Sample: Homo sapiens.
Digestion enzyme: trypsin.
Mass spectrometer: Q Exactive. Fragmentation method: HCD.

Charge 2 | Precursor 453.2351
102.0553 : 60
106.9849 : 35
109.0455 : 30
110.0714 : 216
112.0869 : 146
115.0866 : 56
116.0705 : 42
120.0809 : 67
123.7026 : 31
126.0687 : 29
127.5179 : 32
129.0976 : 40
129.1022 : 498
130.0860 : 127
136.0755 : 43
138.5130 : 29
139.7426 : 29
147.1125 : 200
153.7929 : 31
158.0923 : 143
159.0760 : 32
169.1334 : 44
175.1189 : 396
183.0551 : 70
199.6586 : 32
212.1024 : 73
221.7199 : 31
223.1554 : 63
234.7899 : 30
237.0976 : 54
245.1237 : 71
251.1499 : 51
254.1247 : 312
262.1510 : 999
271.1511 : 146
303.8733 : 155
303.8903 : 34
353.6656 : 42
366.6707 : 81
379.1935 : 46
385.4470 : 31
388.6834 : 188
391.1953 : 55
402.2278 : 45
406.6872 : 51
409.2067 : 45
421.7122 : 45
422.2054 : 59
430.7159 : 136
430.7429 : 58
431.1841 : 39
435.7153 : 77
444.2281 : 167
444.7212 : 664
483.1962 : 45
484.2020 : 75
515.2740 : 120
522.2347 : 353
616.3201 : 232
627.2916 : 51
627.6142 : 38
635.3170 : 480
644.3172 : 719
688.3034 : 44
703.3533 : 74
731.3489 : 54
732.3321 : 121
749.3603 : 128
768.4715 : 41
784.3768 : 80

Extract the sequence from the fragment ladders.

A precursor at m/z 453.2351 with charge 2+ means a neutral mass of 904.456 Da.

y-ion series, C-terminus onward, starting at 19.018 (water plus a proton):
y1 175.1189: +156.1011 = R
y2 262.1510: +87.0321 = S
y3 391.1953: +129.0443 = E
y4 522.2347: +131.0394 = M
y5 635.3170: +113.0823 = L/I
The whole peptide (MH+) lies 270.15 above the last y ion, matching a gap, perhaps N + R

In the b series, reading runs from the N-terminus and begins at a proton (1.007):
b2 271.1511: +270.1438 = a gap, perhaps N + R
b4 515.2740: +244.1229 = a gap, perhaps F + P, or L/I + M
b5 644.3172: +129.0432 = E
b6 731.3489: +87.0317 = S
Gap from the last b ion to MH+ - H2O: 156.10 = R

Partial sequence: [270.1438]LMESR. L stands for leucine or isoleucine, which have the same mass.

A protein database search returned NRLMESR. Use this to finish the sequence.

270.1438 Da is NR, whose residues add up to 270.144.
Total: 904.455 Da calculated, 904.456 Da from the precursor.

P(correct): 99%
Assigned peaks:
- 175.12: y(1)
- 262.15: y(2)
- 391.20: y(3)
- 522.23: y(4)
- 635.32: y(5)
- 271.15: b(2)
- 515.27: b(4)
- 644.32: b(5)
- 731.35: b(6)
- 158.09: y(1)-NH3
- 245.12: y(2)-NH3
- 254.12: b(2)-NH3
- 627.29: b(5)-NH3
- 616.32: a(5)
- 703.35: a(6)
- 444.23: prec-H2O 2+
- 444.72: prec-NH3 2+
- 102.06: imm E
- 112.09: imm R-NH3